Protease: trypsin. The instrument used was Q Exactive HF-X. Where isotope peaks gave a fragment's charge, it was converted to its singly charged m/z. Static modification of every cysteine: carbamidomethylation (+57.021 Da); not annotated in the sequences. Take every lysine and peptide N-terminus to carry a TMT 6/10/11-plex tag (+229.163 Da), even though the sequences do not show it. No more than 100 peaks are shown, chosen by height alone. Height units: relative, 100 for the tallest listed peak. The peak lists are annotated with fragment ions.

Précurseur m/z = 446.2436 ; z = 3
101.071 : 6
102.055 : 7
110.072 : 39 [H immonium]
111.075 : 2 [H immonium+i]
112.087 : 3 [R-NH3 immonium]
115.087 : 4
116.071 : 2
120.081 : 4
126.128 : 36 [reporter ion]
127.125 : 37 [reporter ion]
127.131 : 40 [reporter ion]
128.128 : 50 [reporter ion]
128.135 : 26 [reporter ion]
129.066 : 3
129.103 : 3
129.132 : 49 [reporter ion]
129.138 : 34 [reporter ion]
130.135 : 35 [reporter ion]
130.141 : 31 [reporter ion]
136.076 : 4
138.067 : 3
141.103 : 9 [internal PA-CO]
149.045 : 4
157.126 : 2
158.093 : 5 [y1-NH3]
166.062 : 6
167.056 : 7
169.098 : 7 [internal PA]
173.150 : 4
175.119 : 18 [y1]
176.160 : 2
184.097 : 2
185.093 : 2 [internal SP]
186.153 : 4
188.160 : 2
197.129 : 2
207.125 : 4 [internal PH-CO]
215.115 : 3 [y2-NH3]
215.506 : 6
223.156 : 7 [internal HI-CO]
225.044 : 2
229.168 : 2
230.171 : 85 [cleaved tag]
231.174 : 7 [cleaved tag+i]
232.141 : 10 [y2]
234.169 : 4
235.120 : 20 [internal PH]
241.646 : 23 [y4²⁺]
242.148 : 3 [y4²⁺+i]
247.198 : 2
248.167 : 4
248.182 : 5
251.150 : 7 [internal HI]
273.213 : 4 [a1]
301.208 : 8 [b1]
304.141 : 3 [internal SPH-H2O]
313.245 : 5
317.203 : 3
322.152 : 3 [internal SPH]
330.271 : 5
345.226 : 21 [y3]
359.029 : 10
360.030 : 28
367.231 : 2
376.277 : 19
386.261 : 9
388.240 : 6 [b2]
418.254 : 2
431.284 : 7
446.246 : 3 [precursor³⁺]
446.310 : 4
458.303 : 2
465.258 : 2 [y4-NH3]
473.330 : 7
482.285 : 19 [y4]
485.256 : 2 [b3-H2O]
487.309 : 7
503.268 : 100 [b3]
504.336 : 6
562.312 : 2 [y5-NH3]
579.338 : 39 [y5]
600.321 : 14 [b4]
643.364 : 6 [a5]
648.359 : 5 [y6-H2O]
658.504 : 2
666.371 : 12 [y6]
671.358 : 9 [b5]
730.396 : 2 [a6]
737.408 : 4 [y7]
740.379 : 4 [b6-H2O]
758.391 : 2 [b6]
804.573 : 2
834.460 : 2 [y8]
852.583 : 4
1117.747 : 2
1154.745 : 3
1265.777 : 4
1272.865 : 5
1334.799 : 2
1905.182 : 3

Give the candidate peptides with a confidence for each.
ASDPASPHIGR
Estimated probability: 99%
Close rivals: none in contention

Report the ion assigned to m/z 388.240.
It is b2 at m/z 388.240: the first 2 residues (AS), charge 1+.